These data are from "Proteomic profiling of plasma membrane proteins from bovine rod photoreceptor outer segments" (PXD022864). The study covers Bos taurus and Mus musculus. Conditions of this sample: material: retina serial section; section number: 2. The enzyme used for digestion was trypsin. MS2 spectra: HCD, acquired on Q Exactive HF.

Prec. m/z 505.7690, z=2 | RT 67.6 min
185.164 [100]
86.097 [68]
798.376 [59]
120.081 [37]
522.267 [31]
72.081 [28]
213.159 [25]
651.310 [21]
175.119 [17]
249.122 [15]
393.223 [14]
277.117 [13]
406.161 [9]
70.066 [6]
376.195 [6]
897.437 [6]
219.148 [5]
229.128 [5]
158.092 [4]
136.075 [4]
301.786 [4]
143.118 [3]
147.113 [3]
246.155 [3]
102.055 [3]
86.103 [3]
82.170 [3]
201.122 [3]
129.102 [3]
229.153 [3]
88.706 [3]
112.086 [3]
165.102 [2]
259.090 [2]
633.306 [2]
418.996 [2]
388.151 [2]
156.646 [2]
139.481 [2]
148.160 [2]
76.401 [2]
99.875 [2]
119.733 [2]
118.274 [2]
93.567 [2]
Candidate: LVFEEFAR
How sure: confident
Elemental formula: C48H71N11O13; Calculated monoisotopic mass: 1009.5233 Da; Precursor error: +0.2 ppm; Protein match: S-arrestin (Sag, P20443); Residues: 374-381; Order not shown by the fragments: none
Peaks accounted for: 175.119: y1, 246.155: y2, 393.223: y3, 522.267: y4, 651.310: y5, 798.376: y6, 897.437: y7, 213.159: b2, 158.092: y1-NH3, 229.128: y2-NH3, 376.195: y3-NH3, 633.306: y5-H2O, 185.164: a2, 249.122: internal FE-CO, 259.090: internal EE, 277.117: internal FE, 388.151: internal FEE-H2O, 406.161: internal FEE, 72.081: imm V, 86.097: imm L/I, 102.055: imm E, 112.086: imm R-NH3, 120.081: imm F